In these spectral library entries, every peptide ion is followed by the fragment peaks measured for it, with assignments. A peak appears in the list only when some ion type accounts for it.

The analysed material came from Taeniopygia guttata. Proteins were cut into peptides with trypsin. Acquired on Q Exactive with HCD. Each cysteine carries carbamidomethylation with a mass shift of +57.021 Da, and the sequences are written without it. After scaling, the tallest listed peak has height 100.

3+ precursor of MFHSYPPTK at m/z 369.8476
-----
84.081(41.6) "immonium K-NH3"
101.108(2.9) "immonium K"
104.053(100.0) "immonium M"
110.072(51.6) "immonium H"
120.081(9.6) "immonium F"
129.102(31.3) "y1-H2O"
130.086(26.8) "y1-NH3"
136.076(76.7) "immonium Y"
147.113(42.4) "y1"
171.113(15.0) "int(PT-CO)"
195.112(4.6) "int(PP)"
199.108(13.0) "int(PT)"
207.087(7.4) "int(HS-H2O)"
221.636(9.5) "y4++"
225.098(10.7) "int(HS)"
230.150(9.2) "y2-H2O"
248.160(33.2) "y2"
251.122(3.3) "a2"
257.140(14.0) "int(FH-CO)"
285.134(46.9) "int(FH)"
327.203(8.3) "y3-H2O"
345.213(64.7) "y3"
354.155(7.1) "int(FHS-H2O)"
372.166(10.5) "int(FHS)"
398.159(3.2) "b3-H2O"
415.214(5.6) "y7++"
416.174(14.9) "b3"
424.255(10.2) "y4-H2O"
442.266(81.2) "y4"
485.197(9.8) "b4-H2O"
503.205(8.1) "b4"
535.227(4.4) "int(FHSY)"
605.329(4.8) "y5"
648.255(6.7) "b5-H2O"
666.264(4.0) "b5"
692.358(15.5) "y6"
-----
Probability: 0.99

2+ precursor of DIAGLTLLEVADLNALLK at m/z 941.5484
-----
130.086(9.6) "y1-NH3"
147.113(16.6) "y1"
185.129(9.7) "int(IA)"
197.128(10.7) "int(LT-H2O)"
201.123(74.8) "a2"
215.139(17.3) "int(LT)"
229.118(63.4) "b2"
242.149(17.3) "int(IAG)"
260.197(22.1) "y2"
272.160(19.2) "a3"
286.140(12.8) "int(VAD)"
299.172(19.1) "int(LNA)"
300.154(34.6) "b3"
342.202(8.8) "int(LEV)"
343.197(14.7) "int(AGLT)"
357.177(100.0) "b4"
373.281(23.2) "y3"
412.254(8.8) "int(LNAL)"
414.198(15.2) "int(ADLN)"
442.265(30.6) "a5"
444.318(18.5) "y4"
470.259(25.8) "b5"
543.311(8.5) "y10++"
553.297(63.6) "b6-H2O"
558.361(31.7) "y5"
571.309(33.4) "b6"
666.381(37.1) "b7-H2O"
671.445(35.0) "y6"
684.390(19.1) "b7"
779.473(11.1) "b8-H2O"
786.471(39.4) "y7"
797.473(12.6) "b8"
857.508(68.3) "y8"
956.578(55.6) "y9"
1067.603(9.2) "y10-H2O"
1085.620(88.2) "y10"
1198.704(81.9) "y11"
1311.792(41.1) "y12"
1412.833(52.9) "y13"
-----
Probability: 0.99

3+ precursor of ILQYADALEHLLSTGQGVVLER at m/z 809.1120
-----
175.119(30.0) "y1"
199.180(100.0) "a2"
201.123(7.5) "int(LS)"
227.175(54.8) "b2"
235.108(7.2) "int(YA)"
242.150(25.8) "int(LQ)"
251.150(7.7) "int(HL)"
264.134(12.2) "int(QY-CO)"
287.135(8.9) "y2-NH3"
292.129(10.6) "int(QY)"
304.162(9.9) "y2"
355.234(32.8) "b3"
380.193(6.7) "int(LEH)"
417.248(14.5) "y3"
516.315(22.5) "y4"
615.380(6.0) "y5"
672.405(32.3) "y6"
704.897(7.6) "y13++"
705.395(7.6) "y13++ M+1"
800.464(10.1) "y7"
857.484(37.2) "y8"
861.475(8.1) "y16++"
918.993(7.0) "y17++"
954.517(14.3) "y18++"
958.532(30.5) "y9"
1036.048(24.1) "y19++"
1045.562(78.1) "y10"
1091.563(25.3) "y20-NH3++"
1100.077(12.6) "y20++"
1137.557(9.8) "b10-NH3"
1154.588(11.2) "b10"
1156.610(8.5) "y21++"
1158.648(62.5) "y11"
1267.667(5.8) "b11"
1271.733(30.7) "y12"
1408.787(20.1) "y13"
1537.831(13.3) "y14"
-----
Probability: 0.99